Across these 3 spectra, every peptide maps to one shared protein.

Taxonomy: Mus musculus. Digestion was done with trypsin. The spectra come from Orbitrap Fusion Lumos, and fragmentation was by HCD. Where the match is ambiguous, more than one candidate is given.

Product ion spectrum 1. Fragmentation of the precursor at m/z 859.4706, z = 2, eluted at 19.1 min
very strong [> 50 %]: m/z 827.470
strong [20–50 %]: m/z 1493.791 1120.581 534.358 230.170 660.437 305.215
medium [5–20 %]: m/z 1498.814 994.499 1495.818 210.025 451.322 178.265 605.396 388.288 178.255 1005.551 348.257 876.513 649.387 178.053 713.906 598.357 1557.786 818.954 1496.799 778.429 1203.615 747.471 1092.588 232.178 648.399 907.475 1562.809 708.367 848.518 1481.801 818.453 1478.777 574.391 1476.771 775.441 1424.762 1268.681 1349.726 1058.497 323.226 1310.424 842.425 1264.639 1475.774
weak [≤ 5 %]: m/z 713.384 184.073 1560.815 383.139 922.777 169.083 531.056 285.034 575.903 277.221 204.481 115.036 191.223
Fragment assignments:
mz,ion
451.322,y1 +K[TMTpro]
598.357,y2 +M[Oxidation]
713.384,y3 +D
842.425,y4 +E
1058.497,y6 +SE
660.437,b3 +NLK[TMTpro]
747.471,b4 +S
876.513,b5 +E
1005.551,b6 +E
1120.581,b7 +D
534.358,y2-CH4SO
649.387,y3-CH4SO
778.429,y4-CH4SO
907.475,y5-CH4SO
994.499,y6-CH4SO
1203.615,b8-CH4SO
848.518,a5
1092.588,a7
827.470,p-CH4SO++
305.215,whole tag
Leading candidate: NLK[TMTpro]SEEDM[Oxidation]K[TMTpro], near certain, 99%

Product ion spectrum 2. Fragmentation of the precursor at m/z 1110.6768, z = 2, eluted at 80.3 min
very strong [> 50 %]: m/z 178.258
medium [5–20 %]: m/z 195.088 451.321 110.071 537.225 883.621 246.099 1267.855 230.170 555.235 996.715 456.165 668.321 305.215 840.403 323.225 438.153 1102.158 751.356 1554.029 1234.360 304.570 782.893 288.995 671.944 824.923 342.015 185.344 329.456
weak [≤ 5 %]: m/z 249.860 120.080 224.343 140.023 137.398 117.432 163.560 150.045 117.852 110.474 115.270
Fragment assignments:
mz,ion
451.321,y1 +K[TMTpro]
883.621,y2 +K[TMTpro]
996.715,y3 +L
1267.855,y6 +GTI
195.088,b2 +HG
456.165,b4 +C[Carbamidomethyl]T
555.235,b5 +V
668.321,b6 +L
840.403,b8 +TA
438.153,b4-H2O
537.225,b5-H2O
751.356,b7-H2O
1102.158,p-NH3++
110.071,H immonium
305.215,whole tag
Leading candidate: HGC[Carbamidomethyl]TVLTALGTILK[TMTpro]K[TMTpro], near certain, 99%

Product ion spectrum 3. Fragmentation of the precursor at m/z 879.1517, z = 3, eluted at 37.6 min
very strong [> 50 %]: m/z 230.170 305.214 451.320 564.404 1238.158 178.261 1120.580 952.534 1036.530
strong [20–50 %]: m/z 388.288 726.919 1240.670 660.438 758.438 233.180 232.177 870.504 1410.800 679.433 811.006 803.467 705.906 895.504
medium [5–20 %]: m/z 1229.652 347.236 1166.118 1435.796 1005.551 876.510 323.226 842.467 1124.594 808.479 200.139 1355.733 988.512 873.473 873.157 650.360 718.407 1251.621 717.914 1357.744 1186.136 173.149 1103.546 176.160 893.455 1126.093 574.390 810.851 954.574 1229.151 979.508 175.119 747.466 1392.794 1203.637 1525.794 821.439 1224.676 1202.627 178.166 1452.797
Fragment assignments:
mz,ion
451.320,y1 +K[TMTpro]
564.404,y2 +L
679.433,y3 +D
808.479,y4 +E
895.504,y5 +S
952.534,y6 +G
758.438,y8++ +MK[TMTpro]
988.512,y12++
660.438,b3 +NLK[TMTpro]
747.466,b4 +S
876.510,b5 +E
1005.551,b6 +E
1120.580,b7 +D
1251.621,b8 +M
842.467,b9++ +K[TMTpro]
1036.530,b13++
979.508,y12-H2O++
1103.546,b7-NH3
200.139,a2
873.157,p-H2O+++
873.473,p-NH3+++
305.214,whole tag
Leading candidate: NLK[TMTpro]SEEDMK[TMTpro]GSEDLK[TMTpro], near certain, 99%

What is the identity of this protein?
Myoglobin (Mb, P04247).

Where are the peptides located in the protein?
NLKSEEDMK (49-57), NLKSEEDMKGSEDLK (49-63), HGCTVLTALGTILKK (65-79).

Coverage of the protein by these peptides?
19% (30 of 154 residues).